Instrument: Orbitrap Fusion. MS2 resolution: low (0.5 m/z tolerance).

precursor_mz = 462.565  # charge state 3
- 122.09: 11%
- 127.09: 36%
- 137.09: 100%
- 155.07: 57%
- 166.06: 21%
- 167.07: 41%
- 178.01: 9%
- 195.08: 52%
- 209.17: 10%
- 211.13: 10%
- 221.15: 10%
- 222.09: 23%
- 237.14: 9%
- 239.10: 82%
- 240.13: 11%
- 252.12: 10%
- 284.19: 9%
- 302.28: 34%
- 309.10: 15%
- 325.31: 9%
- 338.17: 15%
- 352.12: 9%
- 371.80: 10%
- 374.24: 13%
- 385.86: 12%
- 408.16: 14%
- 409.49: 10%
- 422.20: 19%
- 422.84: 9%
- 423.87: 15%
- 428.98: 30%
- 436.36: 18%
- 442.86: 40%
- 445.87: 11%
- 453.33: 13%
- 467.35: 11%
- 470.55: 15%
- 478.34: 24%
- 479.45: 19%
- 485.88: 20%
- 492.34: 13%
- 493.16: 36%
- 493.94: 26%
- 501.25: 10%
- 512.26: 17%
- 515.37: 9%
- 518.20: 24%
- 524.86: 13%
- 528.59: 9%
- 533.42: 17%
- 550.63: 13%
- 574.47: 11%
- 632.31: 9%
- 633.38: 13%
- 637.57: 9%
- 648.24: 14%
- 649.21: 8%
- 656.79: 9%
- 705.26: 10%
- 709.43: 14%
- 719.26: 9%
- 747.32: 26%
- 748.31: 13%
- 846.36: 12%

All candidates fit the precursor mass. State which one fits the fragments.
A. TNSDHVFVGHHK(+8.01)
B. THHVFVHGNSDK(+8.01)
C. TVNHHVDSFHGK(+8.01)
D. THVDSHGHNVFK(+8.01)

Answer: D (THVDSHGHNVFK(+8.01)). Matched b and y ions stand at 4 for A, 5 for B, 3 for C and 14 for D.

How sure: 99%
Assigned peaks: y1 155.07; y2 302.28; y4 515.37; y6 709.43; y7 846.36; y7++ 423.87; y8++ 467.35; y9++ 524.86; y10++ 574.47; y11+++ 428.98; b2 239.10; b3 338.17; b4 453.33; b8++ 436.36; b9++ 493.16; y1-H2O 137.09; y2-H2O 284.19; a2 211.13